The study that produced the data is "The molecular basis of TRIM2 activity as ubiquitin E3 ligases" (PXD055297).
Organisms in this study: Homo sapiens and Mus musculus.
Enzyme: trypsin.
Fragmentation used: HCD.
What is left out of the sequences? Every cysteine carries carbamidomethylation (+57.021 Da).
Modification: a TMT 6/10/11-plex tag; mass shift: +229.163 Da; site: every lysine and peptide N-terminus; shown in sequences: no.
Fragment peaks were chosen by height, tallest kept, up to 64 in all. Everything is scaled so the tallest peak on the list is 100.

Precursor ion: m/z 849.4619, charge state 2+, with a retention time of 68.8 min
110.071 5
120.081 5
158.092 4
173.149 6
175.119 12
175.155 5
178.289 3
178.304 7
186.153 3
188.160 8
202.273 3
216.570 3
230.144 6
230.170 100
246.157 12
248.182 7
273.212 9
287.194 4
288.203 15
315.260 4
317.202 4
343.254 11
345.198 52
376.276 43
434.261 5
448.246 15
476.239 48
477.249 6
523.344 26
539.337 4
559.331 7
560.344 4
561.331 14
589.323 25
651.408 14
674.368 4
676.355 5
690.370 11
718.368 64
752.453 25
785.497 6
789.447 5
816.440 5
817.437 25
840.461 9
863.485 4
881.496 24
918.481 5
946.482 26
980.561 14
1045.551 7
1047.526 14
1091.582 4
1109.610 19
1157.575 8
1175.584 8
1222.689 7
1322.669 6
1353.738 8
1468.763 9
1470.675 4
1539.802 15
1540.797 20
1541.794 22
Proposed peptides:
#1 DMIEVETQFK (high)
Elemental formula: C70[13C]8H126N14[15N]2O23S | Calculated monoisotopic mass: 1696.9112 Da | Precursor mass error: -1.1 ppm | Matched intensity: 71% | Protein match: Endoplasmic reticulum aminopeptidase 1 (Erap1, Q9EQH2) | Residues: 680-689 | Precursor neutral mass: 1696.909 Da
Identified fragments: imm. F = 120.081; whole tag = 230.170; a1 = 317.202; b1 = 345.198; y1 = 376.276; a2 = 448.246; b2 = 476.239; y2 = 523.344; a3 = 561.331; b3 = 589.323; y3 = 651.408; a4 = 690.370; b4 = 718.368; y4 = 752.453; b5 = 817.437; p-H2O++ = 840.461; y5-H2O = 863.485; y5 = 881.496; a6 = 918.481; b6 = 946.482; y6 = 980.561; b7 = 1047.526; y7 = 1109.610; b8-H2O = 1157.575; b8 = 1175.584; y8 = 1222.689; b9 = 1322.669; y9 = 1353.738